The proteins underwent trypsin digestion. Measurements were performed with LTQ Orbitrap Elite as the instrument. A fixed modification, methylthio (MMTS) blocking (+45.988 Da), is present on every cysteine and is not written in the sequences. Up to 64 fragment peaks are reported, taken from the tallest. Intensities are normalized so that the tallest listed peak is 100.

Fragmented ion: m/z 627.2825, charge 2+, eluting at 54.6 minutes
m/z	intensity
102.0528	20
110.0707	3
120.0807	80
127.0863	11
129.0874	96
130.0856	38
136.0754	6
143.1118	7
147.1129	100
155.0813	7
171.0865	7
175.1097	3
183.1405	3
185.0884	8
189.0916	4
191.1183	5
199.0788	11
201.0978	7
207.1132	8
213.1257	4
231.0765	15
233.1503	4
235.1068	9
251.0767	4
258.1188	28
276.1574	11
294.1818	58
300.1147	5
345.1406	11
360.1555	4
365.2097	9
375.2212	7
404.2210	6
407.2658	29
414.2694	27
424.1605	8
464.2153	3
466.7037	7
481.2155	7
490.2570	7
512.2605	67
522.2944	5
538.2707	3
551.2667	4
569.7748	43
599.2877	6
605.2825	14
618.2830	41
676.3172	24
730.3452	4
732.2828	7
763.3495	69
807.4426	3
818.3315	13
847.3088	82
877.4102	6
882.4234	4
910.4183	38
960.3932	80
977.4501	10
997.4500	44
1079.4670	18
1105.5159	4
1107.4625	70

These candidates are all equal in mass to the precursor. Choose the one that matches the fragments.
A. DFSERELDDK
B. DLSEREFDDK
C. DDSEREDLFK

DDSEREDLFK, listed as C.

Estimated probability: 0.90
Marked peaks:
ion	m/z
y1	147.1129
y2	294.1818
y3	407.2658
y4	522.2944
y6	807.4426
y6++	404.2210
y8++	512.2605
y9++	569.7748
b6	732.2828
b7	847.3088
b7++	424.1605
b8	960.3932
b9	1107.4625
y1-NH3	130.0856
a9	1079.4670
p-H2O++	618.2830
Imm-F	120.0807